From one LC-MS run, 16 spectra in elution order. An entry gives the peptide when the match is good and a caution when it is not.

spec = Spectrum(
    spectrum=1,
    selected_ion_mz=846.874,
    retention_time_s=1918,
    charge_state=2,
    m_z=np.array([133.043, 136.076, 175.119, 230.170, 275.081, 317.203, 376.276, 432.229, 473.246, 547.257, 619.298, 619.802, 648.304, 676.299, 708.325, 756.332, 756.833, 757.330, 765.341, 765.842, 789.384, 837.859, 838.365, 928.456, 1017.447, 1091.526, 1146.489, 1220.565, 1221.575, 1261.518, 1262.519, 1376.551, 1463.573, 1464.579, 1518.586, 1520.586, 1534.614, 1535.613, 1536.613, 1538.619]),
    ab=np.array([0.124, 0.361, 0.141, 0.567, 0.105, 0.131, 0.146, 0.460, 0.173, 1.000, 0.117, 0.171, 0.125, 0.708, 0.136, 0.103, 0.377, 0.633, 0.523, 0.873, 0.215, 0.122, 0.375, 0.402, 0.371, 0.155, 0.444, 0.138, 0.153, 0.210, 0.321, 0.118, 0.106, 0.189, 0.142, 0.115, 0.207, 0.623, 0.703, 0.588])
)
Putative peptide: [TMT6plex]-SDDEIRYEC[Carbamidomethyl]NY
Chance of being right: 99%
Elemental formula: C68[13C]4H106N17[15N]O27S
Peptide ends: one end was not made by the enzyme
Stretches of unproven order: Y7-E8, C9-N10
Explained peaks: y7 at 1017.447, y8 at 1146.489, y9 at 1261.518, y10 at 1376.551, b1 at 317.203, b2 at 432.229, b3 at 547.257, b4 at 676.299, b5 at 789.384, b6^2+ at 473.246, b8^2+ at 619.298, b10^2+ at 756.332, b6-NH3 at 928.456, b7-NH3 at 1091.526, b8-NH3 at 1220.565, a4 at 648.304, precursor-NH3^2+ at 838.365, int. C[Carbamidomethyl]N at 275.081, imm C(cam) at 133.043, imm Y at 136.076, tag ion at 230.170, b8^2+ iso1 at 619.802, b8-NH3 iso1 at 1221.575, y9 iso1 at 1262.519

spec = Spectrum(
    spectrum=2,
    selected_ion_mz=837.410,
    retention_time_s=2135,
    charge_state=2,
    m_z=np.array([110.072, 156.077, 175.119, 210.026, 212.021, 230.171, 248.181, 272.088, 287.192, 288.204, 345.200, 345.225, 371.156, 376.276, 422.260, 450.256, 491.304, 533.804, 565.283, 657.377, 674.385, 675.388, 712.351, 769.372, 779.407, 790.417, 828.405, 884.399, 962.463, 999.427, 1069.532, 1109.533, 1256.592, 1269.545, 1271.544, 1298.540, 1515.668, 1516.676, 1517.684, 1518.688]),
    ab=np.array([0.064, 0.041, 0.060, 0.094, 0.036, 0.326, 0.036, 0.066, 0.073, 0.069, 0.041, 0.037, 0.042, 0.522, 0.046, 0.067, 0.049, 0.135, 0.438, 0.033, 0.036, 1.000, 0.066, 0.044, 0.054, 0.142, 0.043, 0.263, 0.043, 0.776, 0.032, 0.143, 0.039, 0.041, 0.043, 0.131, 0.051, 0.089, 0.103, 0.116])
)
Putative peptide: [TMT6plex]-GYDFGDDPSDK[TMT6plex]
Chance of being right: 99%
Elemental formula: C68[13C]8H110N14[15N]2O26
From protein: Fibrinogen gamma chain (Fgg, Q8VCM7)
Residues: 317-327
Peptide ends: one end was not made by the enzyme
Stretches of unproven order: P8-S9
Explained peaks: y1 at 376.276, y2 at 491.304, y4 at 675.388, y5 at 790.417, y7 at 962.463, y8 at 1109.533, b1 at 287.192, b2 at 450.256, b3 at 565.283, b4 at 712.351, b5 at 769.372, b6 at 884.399, b7 at 999.427, b10 at 1298.540, y4-H2O at 657.377, a2 at 422.260, precursor-H2O^2+ at 828.405, tag ion at 230.171

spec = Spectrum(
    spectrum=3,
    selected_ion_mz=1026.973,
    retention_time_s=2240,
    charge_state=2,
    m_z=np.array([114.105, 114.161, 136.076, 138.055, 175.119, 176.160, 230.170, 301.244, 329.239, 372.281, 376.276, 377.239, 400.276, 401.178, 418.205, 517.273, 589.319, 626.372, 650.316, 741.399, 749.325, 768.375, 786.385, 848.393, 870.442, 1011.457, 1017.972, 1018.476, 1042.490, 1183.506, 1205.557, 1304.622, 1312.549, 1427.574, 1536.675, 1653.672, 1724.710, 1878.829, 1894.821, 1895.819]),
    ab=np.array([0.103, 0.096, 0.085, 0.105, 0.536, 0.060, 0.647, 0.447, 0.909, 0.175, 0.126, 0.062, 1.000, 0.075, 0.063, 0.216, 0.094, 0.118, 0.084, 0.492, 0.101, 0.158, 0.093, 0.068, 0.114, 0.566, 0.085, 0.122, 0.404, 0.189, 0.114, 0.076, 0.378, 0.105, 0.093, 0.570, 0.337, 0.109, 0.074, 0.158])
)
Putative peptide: [TMT6plex]-VAPEDEGDYVCEVQDR
Chance of being right: 99%
Elemental formula: C83[13C]4H134N21[15N]O33S
From protein: Vascular endothelial growth factor receptor 3 (Flt4, P35917)
Residues: 643-658
Stretches of unproven order: P3-E4, G7-D8, C11-E12, Q14-D15
Explained peaks: y1 at 175.119, y3 at 418.205, y4 at 517.273, y6 at 749.325, y7 at 848.393, y8 at 1011.457, y10 at 1183.506, y11 at 1312.549, y12 at 1427.574, y14 at 1653.672, y15 at 1724.710, b1 at 329.239, b2 at 400.276, b4 at 626.372, b5 at 741.399, b6 at 870.442, b8 at 1042.490, b9 at 1205.557, b10 at 1304.622, b12 at 1536.675, b15 at 1878.829, y3-NH3 at 401.178, a1 at 301.244, a2 at 372.281, precursor-H2O^2+ at 1017.972, imm Y at 136.076, tag ion at 230.170, precursor-H2O^2+ iso1 at 1018.476

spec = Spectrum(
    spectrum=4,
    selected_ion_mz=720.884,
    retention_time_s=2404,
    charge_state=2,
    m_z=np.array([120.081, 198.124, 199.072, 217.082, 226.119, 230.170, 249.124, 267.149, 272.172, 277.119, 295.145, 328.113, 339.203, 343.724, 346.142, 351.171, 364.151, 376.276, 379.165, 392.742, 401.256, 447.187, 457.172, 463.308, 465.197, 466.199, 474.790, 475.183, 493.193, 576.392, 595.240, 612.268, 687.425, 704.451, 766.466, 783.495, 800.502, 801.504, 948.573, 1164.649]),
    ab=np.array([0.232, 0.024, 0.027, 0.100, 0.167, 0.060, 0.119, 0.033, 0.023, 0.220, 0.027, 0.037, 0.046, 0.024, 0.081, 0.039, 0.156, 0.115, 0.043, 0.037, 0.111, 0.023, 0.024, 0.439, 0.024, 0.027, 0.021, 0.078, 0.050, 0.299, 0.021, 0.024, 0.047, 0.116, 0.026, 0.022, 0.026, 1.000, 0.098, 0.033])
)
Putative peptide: FESEFPQISK[TMT6plex]
Chance of being right: 99%
Elemental formula: C64[13C]4H102N13[15N]O20
From protein: Histidine-rich glycoprotein (Hrg, Q9ESB3)
Residues: 508-517
Stretches of unproven order: F1-E2
Explained peaks: y1 at 376.276, y2 at 463.308, y3 at 576.392, y4 at 704.451, y5 at 801.504, y5^2+ at 401.256, y6 at 948.573, y6^2+ at 474.790, y8 at 1164.649, b2 at 277.119, b3 at 364.151, b4 at 493.193, y4-NH3 at 687.425, y5-H2O at 783.495, y5-NH3^2+ at 392.742, b3-H2O at 346.142, b4-H2O at 475.183, a2 at 249.124, a4 at 465.197, int. PQ-CO at 198.124, int. ES-H2O at 199.072, int. ES at 217.082, int. PQ at 226.119, int. PQI at 339.203, imm F at 120.081, tag ion at 230.170

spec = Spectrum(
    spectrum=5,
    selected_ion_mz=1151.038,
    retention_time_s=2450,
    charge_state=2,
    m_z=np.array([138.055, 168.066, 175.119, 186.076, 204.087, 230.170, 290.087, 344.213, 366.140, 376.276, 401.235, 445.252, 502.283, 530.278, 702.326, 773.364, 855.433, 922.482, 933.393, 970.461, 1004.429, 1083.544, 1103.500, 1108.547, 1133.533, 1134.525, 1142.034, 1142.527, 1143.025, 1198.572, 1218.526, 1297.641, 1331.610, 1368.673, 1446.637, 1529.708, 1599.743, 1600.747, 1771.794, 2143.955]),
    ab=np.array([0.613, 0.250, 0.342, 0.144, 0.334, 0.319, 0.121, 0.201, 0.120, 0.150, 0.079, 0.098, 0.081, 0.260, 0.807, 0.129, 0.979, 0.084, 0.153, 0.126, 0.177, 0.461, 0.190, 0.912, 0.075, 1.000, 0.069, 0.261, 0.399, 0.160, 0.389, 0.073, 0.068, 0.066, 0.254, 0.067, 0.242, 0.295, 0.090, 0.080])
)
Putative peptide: [TMT6plex]-NGEGDAC[Carbamidomethyl]AVDIDGD[Dehydrated]GILNER
Chance of being right: 60%
Competing matches: [TMT6plex]-NGEGDAC[Carbamidomethyl]AVDIDGDGILNE[Dehydrated]R (20%)
Too few site-determining ions to place the modification firmly.
From protein: Thrombospondin-1 (Thbs1, P35441)
Residues: 791-810
Explained peaks, assuming the first: y1 at 175.119, y8 at 855.433, y9 at 970.461, y10 at 1083.544, y11 at 1198.572, y12 at 1297.641, y13 at 1368.673, y15 at 1599.743, y17 at 1771.794, b1 at 344.213, b2 at 401.235, b3 at 530.278, b5 at 702.326, b6 at 773.364, b7 at 933.393, b8 at 1004.429, b9 at 1103.500, b10 at 1218.526, b11 at 1331.610, b12 at 1446.637, a3 at 502.283, precursor-H2O^2+ at 1142.034, precursor-NH3^2+ at 1142.527, tag ion at 230.170, precursor-NH3^2+ iso1 at 1143.025, y15 iso1 at 1600.747

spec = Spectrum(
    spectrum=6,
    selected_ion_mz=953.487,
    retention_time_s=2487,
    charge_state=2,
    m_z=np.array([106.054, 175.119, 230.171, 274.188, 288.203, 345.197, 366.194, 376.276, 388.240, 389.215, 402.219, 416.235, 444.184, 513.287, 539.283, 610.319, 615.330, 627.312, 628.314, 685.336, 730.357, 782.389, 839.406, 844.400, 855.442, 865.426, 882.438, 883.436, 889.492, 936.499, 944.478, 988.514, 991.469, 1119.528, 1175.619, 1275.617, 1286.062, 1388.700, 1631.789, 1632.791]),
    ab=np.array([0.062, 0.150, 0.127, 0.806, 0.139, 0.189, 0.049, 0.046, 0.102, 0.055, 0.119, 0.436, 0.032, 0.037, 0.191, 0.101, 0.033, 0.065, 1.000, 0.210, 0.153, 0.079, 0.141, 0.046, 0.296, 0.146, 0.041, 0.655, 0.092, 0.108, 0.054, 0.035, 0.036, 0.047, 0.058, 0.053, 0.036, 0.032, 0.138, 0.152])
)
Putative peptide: [TMT6plex]-GDVNDNFQGVLQN[Deamidated]VR as its M+1 isotope
Chance of being right: 90%
Elemental formula: C78[13C]4H130N23[15N]O28
From protein: Thrombospondin-1 (Thbs1, P35441)
Residues: 202-216
Stretches of unproven order: G1-D2, V3-N4, G9-V10
Explained peaks: y1 at 175.119, y2 at 274.188, y3 at 389.215, y10 at 1175.619, b2 at 402.219, b4 at 615.330, b5 at 730.357, b6 at 844.400, b7 at 991.469, b8 at 1119.528, b10 at 1275.617, b11 at 1388.700, b13 at 1631.789, precursor-NH3^2+ at 944.478, tag ion at 230.171, b13 iso1 at 1632.791

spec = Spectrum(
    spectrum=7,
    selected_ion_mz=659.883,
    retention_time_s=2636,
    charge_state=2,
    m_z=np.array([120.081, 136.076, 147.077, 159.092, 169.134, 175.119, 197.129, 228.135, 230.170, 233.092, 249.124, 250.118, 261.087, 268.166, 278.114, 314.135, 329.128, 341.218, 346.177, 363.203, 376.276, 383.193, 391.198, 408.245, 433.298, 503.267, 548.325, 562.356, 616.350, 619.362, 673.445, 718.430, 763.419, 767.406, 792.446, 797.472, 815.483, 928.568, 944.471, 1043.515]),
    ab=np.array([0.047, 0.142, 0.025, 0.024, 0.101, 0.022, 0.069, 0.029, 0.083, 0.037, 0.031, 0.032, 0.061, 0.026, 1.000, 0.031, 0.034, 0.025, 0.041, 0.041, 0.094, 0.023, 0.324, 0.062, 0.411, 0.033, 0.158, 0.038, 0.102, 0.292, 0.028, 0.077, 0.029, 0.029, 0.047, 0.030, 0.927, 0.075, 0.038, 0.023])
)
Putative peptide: YNILPVADGK[TMT6plex]
Chance of being right: 99%
Elemental formula: C58[13C]4H100N13[15N]O17
From protein: Pregnancy zone protein (Pzp, Q61838)
Residues: 1348-1357
Stretches of unproven order: Y1-N2
Explained peaks: y1 at 376.276, y2 at 433.298, y3 at 548.325, y4 at 619.362, y5 at 718.430, y6 at 815.483, y6^2+ at 408.245, y7 at 928.568, b2 at 278.114, b3 at 391.198, y6-H2O at 797.472, b2-NH3 at 261.087, a2 at 250.118, a3 at 363.203, int. PV-CO at 169.134, int. PV at 197.129, int. NI at 228.135, int. PVA at 268.166, int. NIL at 341.218, int. PVAD at 383.193, imm Y at 136.076, tag ion at 230.170

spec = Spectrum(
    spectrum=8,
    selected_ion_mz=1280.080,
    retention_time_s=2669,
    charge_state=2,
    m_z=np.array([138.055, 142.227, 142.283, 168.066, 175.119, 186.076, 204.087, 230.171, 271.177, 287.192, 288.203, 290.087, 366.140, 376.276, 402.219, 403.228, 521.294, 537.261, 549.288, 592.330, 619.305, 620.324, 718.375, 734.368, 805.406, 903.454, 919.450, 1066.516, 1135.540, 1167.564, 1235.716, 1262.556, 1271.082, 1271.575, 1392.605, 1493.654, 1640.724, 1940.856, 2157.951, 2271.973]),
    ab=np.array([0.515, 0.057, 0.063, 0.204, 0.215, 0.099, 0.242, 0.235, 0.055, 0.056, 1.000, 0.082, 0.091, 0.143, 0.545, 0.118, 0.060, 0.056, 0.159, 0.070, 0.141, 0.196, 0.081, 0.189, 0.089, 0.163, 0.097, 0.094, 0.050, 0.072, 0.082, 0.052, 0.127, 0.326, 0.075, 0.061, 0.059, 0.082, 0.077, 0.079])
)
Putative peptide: [TMT6plex]-GDFANANNFDN[Ammonia-loss]TYGQVSEDLR
Chance of being right: 35%
Competing matches: [TMT6plex]-GDFANANN[Ammonia-loss]FDNTYGQVSEDLR (35%)
Too few site-determining ions to place the modification firmly.
Explained peaks, assuming the first: y1 at 175.119, y2 at 288.203, y3 at 403.228, y5 at 619.305, y6 at 718.375, y8 at 903.454, y9 at 1066.516, y10 at 1167.564, y14 at 1640.724, y19 at 2157.951, b1 at 287.192, b2 at 402.219, b3 at 549.288, b4 at 620.324, b5 at 734.368, b6 at 805.406, b7 at 919.450, b11 at 1392.605, b12 at 1493.654, b16 at 1940.856, b19 at 2271.973, y2-NH3 at 271.177, a3 at 521.294, a4 at 592.330, precursor-H2O^2+ at 1271.082, precursor-NH3^2+ at 1271.575, tag ion at 230.171

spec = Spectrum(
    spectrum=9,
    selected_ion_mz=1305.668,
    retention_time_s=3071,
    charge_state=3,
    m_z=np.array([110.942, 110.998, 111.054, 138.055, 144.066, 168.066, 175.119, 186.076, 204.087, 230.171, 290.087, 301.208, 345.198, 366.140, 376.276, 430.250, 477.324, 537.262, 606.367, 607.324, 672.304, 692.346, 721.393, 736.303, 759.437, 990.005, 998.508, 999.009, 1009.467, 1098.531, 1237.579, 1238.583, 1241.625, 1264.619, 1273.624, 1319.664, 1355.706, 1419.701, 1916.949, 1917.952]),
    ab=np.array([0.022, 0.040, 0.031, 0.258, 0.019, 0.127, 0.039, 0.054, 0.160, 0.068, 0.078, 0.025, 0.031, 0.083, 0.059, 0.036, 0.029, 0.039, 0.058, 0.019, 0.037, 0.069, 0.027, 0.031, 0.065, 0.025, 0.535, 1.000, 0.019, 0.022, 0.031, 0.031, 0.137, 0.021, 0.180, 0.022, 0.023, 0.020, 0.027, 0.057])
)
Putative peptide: [TMT6plex]-DYVSQFESSSLGQQLNLNLLENWDTLGSTVSQL
Chance of being right: 60%
Explained peaks: b1 at 345.198, b3 at 607.324, b7 at 1098.531, tag ion at 230.171

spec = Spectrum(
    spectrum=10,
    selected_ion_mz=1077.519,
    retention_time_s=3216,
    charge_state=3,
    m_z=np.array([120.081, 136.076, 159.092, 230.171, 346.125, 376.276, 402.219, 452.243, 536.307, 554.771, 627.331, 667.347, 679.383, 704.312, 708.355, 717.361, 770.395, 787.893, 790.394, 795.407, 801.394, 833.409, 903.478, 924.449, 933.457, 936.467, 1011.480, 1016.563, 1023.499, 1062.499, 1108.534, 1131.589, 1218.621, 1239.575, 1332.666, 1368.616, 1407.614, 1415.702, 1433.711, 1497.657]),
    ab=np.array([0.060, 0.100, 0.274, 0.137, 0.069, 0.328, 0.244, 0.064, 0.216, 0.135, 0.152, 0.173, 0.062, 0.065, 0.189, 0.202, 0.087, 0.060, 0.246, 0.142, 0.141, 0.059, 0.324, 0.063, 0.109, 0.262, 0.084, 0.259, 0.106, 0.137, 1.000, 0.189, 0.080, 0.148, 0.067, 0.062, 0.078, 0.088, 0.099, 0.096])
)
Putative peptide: [TMT6plex]-GDPQYLLDSNTWIEEMPSEQMC[Carbamidomethyl]K[TMT6plex] as its M+1 isotope
Chance of being right: 99%
Elemental formula: C134[13C]8H219N31[15N]2O46S3
Stretches of unproven order: G1-D2, P3-Q4, W12-I13
Explained peaks: y1 at 376.276, y2 at 536.307, y3 at 667.347, y4 at 795.407, y5 at 924.449, y6 at 1011.480, y7 at 1108.534, y7^2+ at 554.771, y8 at 1239.575, y9 at 1368.616, y10 at 1497.657, b2 at 402.219, b4 at 627.331, b5 at 790.394, b6 at 903.478, b7 at 1016.563, b8 at 1131.589, b9 at 1218.621, b10 at 1332.666, b11 at 1433.711, b11-H2O at 1415.702, imm Y at 136.076, imm W at 159.092, tag ion at 230.171

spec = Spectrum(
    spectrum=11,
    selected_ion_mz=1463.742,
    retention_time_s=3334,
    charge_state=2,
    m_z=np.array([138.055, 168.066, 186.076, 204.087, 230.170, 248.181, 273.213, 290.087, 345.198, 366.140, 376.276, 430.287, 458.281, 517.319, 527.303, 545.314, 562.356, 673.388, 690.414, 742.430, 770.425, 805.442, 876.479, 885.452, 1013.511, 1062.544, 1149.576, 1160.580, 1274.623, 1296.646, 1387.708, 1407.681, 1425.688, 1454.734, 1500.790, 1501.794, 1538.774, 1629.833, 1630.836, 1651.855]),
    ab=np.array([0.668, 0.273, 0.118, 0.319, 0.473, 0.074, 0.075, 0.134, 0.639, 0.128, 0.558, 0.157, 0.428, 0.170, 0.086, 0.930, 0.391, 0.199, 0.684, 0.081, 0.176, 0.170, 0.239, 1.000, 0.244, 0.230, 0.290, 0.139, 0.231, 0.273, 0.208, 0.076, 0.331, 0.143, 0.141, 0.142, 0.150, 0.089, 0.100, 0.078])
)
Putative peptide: [TMT6plex]-DLSPQDQFNLIEFSGEAN[Deamidated]QWK[TMT6plex] as its M+1 isotope
Chance of being right: 90%
Elemental formula: C126[13C]8H199N29[15N]2O42
From protein: Inter alpha-trypsin inhibitor, heavy chain 4 (Itih4, A6X935)
Residues: 303-323
Stretches of unproven order: P4-Q5, G15-E16
Explained peaks: y1 at 376.276, y2 at 562.356, y3 at 690.414, y4 at 805.442, y5 at 876.479, y7 at 1062.544, y8 at 1149.576, y9 at 1296.646, y10 at 1425.688, y11 at 1538.774, y12 at 1651.855, b1 at 345.198, b2 at 458.281, b3 at 545.314, b5 at 770.425, b6 at 885.452, b7 at 1013.511, b8 at 1160.580, b9 at 1274.623, b10 at 1387.708, b11 at 1500.790, b12 at 1629.833, y3-NH3 at 673.388, y10-H2O at 1407.681, b3-H2O at 527.303, a2 at 430.287, a3 at 517.319, a5 at 742.430, precursor-NH3^2+ at 1454.734, tag ion at 230.170, b11 iso1 at 1501.794, b12 iso1 at 1630.836

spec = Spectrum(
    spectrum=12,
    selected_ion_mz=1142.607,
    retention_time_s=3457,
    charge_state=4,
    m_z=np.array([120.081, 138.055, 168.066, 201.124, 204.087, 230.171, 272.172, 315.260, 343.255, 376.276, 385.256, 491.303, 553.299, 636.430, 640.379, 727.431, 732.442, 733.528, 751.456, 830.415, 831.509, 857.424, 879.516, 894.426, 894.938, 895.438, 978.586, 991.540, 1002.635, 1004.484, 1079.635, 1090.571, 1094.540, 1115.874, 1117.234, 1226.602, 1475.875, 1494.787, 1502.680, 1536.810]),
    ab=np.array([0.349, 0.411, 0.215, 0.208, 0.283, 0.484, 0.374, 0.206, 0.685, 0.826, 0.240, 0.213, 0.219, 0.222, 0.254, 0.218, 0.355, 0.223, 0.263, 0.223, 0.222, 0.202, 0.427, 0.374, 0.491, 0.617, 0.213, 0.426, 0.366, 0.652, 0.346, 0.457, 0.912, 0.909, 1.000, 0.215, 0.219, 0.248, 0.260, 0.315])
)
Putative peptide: [TMT6plex]-GGSPEEAFPVQLDLTTNPQGDTLDVSFLYLEPGDK[TMT6plex]K[TMT6plex] as its M+2 isotope
Chance of being right: 55%
Explained peaks: y1 at 376.276, y2 at 733.528, y5 at 1002.635, b7 at 857.424, b8 at 1004.484, imm F at 120.081, tag ion at 230.171

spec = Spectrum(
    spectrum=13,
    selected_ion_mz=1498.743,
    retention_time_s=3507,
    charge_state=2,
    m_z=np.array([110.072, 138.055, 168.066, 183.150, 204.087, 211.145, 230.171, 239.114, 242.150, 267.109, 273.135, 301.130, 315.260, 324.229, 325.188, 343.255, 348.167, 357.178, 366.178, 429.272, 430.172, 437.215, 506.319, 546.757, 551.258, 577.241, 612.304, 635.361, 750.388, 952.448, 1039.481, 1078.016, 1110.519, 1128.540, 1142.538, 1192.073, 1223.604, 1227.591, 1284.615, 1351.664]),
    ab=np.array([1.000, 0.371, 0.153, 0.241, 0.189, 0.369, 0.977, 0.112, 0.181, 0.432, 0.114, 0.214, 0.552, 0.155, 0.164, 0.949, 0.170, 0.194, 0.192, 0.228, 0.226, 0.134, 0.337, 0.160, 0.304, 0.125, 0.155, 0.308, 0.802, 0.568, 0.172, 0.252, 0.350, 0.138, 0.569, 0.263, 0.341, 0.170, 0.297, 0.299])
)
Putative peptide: [TMT6plex]-IYEDSDSALQLQDFYHEVANPLLS
Chance of being right: 99%
Elemental formula: C132[13C]4H203N30[15N]O45
From protein: Inter alpha-trypsin inhibitor, heavy chain 4 (Itih4, A6X935)
Residues: 440-463
Peptide ends: one end was not made by the enzyme
Stretches of unproven order: S5-D6, L11-H16, P21-S24
Explained peaks: y4 at 429.272, b1 at 343.255, b2 at 506.319, b3 at 635.361, b4 at 750.388, b6 at 952.448, b7 at 1039.481, b8 at 1110.519, b9 at 1223.604, b10 at 1351.664, b16^2+ at 1078.016, b17^2+ at 1142.538, b18^2+ at 1192.073, b19^2+ at 1227.591, b20^2+ at 1284.615, a1 at 315.260, int. PL-CO at 183.150, int. PL at 211.145, int. HE-CO at 239.114, int. LQ at 242.150, int. HE at 267.109, int. YH-CO at 273.135, int. YH at 301.130, int. PLL at 324.229, int. NPL at 325.188, int. HEV-H2O at 348.167, int. LQD at 357.178, int. HEV at 366.178, int. YHE at 430.172, int. HEVA at 437.215, int. FYHE at 577.241, imm H at 110.072, tag ion at 230.171

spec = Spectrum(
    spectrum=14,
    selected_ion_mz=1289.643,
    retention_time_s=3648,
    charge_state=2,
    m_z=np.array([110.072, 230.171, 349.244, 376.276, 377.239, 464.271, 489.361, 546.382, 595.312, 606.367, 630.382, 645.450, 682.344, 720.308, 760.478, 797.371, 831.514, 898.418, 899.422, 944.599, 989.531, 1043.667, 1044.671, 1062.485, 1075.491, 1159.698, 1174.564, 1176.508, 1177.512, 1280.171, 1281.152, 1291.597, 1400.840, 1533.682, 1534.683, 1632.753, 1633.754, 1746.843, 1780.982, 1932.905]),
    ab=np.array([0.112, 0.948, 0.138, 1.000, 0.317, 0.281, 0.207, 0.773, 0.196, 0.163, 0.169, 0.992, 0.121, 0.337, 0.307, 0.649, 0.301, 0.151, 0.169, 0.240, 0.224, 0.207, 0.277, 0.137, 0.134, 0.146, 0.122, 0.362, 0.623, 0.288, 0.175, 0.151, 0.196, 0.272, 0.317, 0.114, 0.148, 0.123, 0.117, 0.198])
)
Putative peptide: [TMT6plex]-DMEDLENVFYQMIDETK[TMT6plex]
Chance of being right: 30%
Explained peaks: y1 at 376.276, y3 at 606.367, b4 at 720.308, tag ion at 230.171

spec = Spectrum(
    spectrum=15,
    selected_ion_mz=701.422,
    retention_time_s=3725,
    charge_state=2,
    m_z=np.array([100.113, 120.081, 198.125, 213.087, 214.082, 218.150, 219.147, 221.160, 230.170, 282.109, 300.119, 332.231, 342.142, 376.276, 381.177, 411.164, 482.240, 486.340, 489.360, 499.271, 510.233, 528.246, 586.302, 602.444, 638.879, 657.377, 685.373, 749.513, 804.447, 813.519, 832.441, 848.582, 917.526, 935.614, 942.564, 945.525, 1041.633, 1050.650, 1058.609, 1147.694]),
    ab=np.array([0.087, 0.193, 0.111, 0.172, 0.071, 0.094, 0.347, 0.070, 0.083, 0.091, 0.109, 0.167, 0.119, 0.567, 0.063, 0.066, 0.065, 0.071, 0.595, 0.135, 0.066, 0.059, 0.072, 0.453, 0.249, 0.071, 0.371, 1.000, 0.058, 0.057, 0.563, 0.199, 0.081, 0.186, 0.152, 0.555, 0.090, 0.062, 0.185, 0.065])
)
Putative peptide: [TMT6plex]-MVEDLVVLVR
Chance of being right: 75%
Explained peaks: y4 at 486.340, y7 at 813.519, y8 at 942.564, y9 at 1041.633, tag ion at 230.170

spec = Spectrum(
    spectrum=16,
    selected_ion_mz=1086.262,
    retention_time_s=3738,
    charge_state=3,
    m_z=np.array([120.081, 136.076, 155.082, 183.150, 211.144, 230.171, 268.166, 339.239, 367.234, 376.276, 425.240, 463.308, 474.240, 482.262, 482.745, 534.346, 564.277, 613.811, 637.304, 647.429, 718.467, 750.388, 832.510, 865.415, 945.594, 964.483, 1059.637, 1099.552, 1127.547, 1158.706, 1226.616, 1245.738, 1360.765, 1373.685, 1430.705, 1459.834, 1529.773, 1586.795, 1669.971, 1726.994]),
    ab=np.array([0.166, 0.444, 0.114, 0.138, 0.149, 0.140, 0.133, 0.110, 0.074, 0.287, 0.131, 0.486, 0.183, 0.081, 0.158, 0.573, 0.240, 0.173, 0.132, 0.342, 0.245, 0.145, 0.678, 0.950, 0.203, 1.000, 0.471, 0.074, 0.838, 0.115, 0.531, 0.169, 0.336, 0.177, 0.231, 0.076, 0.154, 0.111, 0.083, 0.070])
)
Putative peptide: [TMT6plex]-EDYLDVYVFGVGPLVDSVNINALASK[TMT6plex] as its M+1 isotope
Chance of being right: 99%
Elemental formula: C144[13C]8H237N31[15N]2O45
Stretches of unproven order: E1-D2, P13-L14
Explained peaks: y1 at 376.276, y2 at 463.308, y3 at 534.346, y4 at 647.429, y5 at 718.467, y6 at 832.510, y7 at 945.594, y8 at 1059.637, y9 at 1158.706, y10 at 1245.738, y11 at 1360.765, y12 at 1459.834, y14 at 1669.971, y15 at 1726.994, b2 at 474.240, b3 at 637.304, b4 at 750.388, b5 at 865.415, b6 at 964.483, b7 at 1127.547, b8 at 1226.616, b9 at 1373.685, b10 at 1430.705, b11 at 1529.773, b12 at 1586.795, a7 at 1099.552, int. GP at 155.082, int. PL-CO at 183.150, int. PL at 211.144, int. GPL at 268.166, int. VGPL at 367.234, int. PLVD at 425.240, imm F at 120.081, imm Y at 136.076, tag ion at 230.171

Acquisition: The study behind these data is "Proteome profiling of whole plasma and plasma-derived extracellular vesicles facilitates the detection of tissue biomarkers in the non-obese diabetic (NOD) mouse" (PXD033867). Sample organism: Mus musculus. Experimental condition: strain: NOD; fraction: HiRIEF fraction 02. Enzymatic digestion was performed using trypsin. Acquisition details: instrument Q Exactive HF, fragmentation HCD.